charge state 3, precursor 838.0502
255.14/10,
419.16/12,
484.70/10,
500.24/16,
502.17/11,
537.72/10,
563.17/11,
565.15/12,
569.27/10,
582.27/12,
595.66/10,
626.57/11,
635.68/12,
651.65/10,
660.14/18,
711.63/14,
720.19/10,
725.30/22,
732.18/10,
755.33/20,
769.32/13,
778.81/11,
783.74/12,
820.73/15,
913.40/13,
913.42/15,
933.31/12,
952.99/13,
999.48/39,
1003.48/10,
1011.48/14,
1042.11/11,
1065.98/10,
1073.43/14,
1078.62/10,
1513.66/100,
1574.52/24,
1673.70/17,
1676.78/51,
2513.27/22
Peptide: C(+57.02)TTEPPTIVPELTC(+57.02)ASGEGSSYR, toss-up, 60%
Measured neutral mass: 2511.129 Da
Matched peaks: 569.27 [y5] | 755.33 [y7] | 913.40 [y9] | 999.48 [b9] | 1073.43 [y10] | 1513.66 [y14]

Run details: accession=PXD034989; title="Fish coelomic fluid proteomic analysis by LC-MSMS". enzyme=trypsin. Recorded on timsTOF Pro.